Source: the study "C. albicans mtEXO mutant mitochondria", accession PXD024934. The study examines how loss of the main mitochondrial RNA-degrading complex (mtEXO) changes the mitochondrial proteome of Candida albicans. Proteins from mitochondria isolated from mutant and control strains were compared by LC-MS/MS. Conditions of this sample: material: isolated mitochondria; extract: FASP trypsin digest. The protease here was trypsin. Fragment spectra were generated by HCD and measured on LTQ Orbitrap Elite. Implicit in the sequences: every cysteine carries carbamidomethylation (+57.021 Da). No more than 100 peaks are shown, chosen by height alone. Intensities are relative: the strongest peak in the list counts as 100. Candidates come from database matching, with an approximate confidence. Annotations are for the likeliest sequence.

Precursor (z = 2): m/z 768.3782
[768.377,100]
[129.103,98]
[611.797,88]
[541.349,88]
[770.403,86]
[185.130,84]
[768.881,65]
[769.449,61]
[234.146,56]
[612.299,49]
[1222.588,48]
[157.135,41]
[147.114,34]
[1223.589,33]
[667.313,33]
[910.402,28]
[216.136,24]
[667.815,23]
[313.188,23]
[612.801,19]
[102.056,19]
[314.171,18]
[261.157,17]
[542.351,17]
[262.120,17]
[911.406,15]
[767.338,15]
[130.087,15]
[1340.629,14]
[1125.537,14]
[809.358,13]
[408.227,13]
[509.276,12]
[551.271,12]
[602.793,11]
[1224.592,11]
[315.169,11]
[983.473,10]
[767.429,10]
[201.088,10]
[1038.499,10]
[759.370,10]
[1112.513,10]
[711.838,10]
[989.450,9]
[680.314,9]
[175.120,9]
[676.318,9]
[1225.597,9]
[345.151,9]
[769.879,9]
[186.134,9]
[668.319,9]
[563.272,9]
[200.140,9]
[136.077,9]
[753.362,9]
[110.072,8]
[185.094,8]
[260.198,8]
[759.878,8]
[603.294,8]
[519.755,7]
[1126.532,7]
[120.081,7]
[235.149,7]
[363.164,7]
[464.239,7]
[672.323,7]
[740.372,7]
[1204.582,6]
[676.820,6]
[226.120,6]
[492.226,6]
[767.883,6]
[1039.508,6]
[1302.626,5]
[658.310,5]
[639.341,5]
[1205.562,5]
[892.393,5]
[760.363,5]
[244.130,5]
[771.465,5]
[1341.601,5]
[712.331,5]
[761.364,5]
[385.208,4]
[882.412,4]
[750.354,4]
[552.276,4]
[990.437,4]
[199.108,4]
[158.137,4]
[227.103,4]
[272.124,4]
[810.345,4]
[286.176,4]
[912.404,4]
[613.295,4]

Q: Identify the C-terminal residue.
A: Lysine, written K.

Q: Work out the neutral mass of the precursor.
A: Mass (neutral) 1534.742 Da, computed as (m/z − 1.00728) × 2.

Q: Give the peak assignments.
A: p++ (768.38) | y1-H2O (129.10) | y11++ (611.80) | b2 (185.13) | p++ iso1 (768.88) | y2 (234.15) | y11++ iso1 (612.30) | y11 (1222.59) | a2 (157.14) | y1 (147.11) | y11 iso1 (1223.59) | y12-H2O++ (667.31) | y8 (910.40) | y2-H2O (216.14) | y12-H2O++ iso1 (667.82) | int PSK (313.19) | y11++ iso2 (612.80) | E immonium (102.06) | b3 (314.17) | y8 iso1 (911.41) | y1-NH3 (130.09) | y10 (1125.54) | y7 (809.36) | y5 (551.27) | y11-H2O++ (602.79) | y11 iso2 (1224.59) | int AE (201.09) | y9 (1038.50) | p-H2O++ (759.37) | y13++ (711.84) | y6 (680.31) | y12++ (676.32) | y11 iso3 (1225.60) | b2 iso1 (186.13) | y12-H2O++ iso2 (668.32) | y10++ (563.27) | int PS (185.09) | p-H2O++ iso1 (759.88) | y11-H2O++ iso1 (603.29) | y9++ (519.76) | y10 iso1 (1126.53) | y2 iso1 (235.15) | y4 (464.24) | int PSKTEE (672.32) | y11-H2O (1204.58) | y12++ iso1 (676.82) | y9 iso1 (1039.51) | b12 (1302.63) | y11-NH3 (1205.56) | y8-H2O (892.39) | y5 iso1 (552.28) | int EP-CO (199.11) | a2 iso1 (158.14) | int EP (227.10) | a3 (286.18) | y8 iso2 (912.40)

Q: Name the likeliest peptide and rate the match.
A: LAEPSKTEESTESK
Conf.: 99%